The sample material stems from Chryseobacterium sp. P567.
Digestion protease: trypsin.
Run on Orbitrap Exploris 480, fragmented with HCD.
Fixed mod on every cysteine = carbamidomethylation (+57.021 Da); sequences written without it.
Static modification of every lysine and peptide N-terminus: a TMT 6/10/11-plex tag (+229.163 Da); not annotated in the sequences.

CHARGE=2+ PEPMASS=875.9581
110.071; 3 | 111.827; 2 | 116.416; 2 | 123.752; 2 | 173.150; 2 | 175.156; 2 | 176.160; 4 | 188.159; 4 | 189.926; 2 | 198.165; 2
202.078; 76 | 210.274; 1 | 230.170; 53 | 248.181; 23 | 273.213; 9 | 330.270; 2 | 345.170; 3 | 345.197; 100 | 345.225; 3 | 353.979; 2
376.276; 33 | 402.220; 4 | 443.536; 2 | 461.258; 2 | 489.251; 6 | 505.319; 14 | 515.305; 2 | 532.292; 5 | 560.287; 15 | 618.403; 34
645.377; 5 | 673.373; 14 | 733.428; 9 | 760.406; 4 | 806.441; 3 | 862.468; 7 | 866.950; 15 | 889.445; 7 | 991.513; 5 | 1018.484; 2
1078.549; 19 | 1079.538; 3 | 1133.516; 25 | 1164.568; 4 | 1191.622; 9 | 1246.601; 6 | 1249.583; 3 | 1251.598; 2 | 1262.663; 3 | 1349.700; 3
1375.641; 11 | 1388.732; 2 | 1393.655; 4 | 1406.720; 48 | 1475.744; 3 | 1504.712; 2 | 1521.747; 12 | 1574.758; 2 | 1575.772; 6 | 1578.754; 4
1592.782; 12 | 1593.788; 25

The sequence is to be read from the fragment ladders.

A precursor at m/z 875.9581 with charge 2+ means a neutral mass of 1749.902 Da.

The y series is read from the C-terminus and starts from water plus a proton (19.018):
y1 376.276: +357.258 = K(+229.16)
y2 505.319: +129.043 = E
y3 618.403: +113.084 = L/I
y4 733.428: +115.025 = D
y5 862.468: +129.040 = E
y6 991.513: +129.045 = E
y7 1078.549: +87.036 = S
y8 1191.622: +113.073 = L/I
y9 1262.663: +71.041 = A
y10 1349.700: +87.037 = S
y11 1406.720: +57.020 = G
Final y -> MH+: 344.19 = tentatively D, after taking off the terminal +229.16

b series, read from the N-terminus, beginning at a proton (1.007):
b1 345.197: +344.190 = tentatively D, after taking off the terminal +229.16
b2 402.220: +57.023 = G
b3 489.251: +87.031 = S
b4 560.287: +71.036 = A
b5 673.373: +113.086 = L/I
b6 760.406: +87.033 = S
b7 889.445: +129.039 = E
b8 1018.484: +129.039 = E
b9 1133.516: +115.032 = D
b10 1246.601: +113.085 = L/I
b11 1375.641: +129.040 = E
From the final b ion to the whole peptide (MH+ minus water): 357.26 = K(+229.16)

Putting the steps together: [344.190]GSALSEEDLEK. This is not a full sequence. L is written for L/I.

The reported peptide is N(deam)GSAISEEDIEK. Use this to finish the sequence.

344.190 Da is (tmt)-N(deam), whose residues add up to 344.190.
The peptide's calculated mass is 1749.904 Da.

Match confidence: secure
Peak assignments:
* 376.276 = y1
* 505.319 = y2
* 618.403 = y3
* 733.428 = y4
* 862.468 = y5
* 991.513 = y6
* 1078.549 = y7
* 1191.622 = y8
* 1262.663 = y9
* 1349.700 = y10
* 1406.720 = y11
* 345.197 = b1
* 402.220 = b2
* 489.251 = b3
* 560.287 = b4
* 673.373 = b5
* 760.406 = b6
* 889.445 = b7
* 1018.484 = b8
* 1133.516 = b9
* 1246.601 = b10
* 1375.641 = b11
* 461.258 = a3
* 532.292 = a4
* 645.377 = a5
* 866.950 = parent-H2O^2+
* 230.170 = cleaved tag